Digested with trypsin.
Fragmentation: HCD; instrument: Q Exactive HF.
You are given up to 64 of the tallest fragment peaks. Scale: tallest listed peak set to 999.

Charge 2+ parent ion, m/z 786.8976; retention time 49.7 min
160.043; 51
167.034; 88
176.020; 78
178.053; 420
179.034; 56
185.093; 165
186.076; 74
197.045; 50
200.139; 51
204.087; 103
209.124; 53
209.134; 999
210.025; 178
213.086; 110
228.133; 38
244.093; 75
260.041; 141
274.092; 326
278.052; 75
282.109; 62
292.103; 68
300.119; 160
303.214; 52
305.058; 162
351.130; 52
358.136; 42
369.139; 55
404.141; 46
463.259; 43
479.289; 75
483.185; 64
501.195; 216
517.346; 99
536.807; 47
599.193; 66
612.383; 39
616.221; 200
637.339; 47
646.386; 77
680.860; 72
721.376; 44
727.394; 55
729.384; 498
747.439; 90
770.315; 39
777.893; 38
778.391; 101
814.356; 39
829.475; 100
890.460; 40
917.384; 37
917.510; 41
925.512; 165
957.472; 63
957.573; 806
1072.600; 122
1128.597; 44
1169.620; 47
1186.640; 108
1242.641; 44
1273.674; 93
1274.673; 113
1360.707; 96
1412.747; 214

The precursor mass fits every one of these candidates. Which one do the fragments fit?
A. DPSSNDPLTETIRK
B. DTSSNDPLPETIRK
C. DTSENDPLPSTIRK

Selected: A, DPSSNDPLTETIRK. The number of matched b and y ions is 18 for A, 4 for B and 3 for C.

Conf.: 99%
Peak identities: 185.09 a2; 213.09 b2; 282.11 b3-H2O; 300.12 b3; 303.21 y2; 369.14 b4-H2O; 404.14 internal SSND; 479.29 y8 2+; 483.19 b5-H2O; 501.20 b5; 517.35 y4; 536.81 y9 2+; 599.19 b6-NH3; 616.22 b6; 637.34 y11 2+; 646.39 y5; 680.86 y12 2+; 729.38 y13 2+; 747.44 y6; 777.89 precursor-H2O 2+; 778.39 precursor-NH3 2+; 957.57 y8; 1072.60 y9; 1169.62 y10-NH3; 1186.64 y10; 1273.67 y11; 1274.67 y11 isotope; 1360.71 y12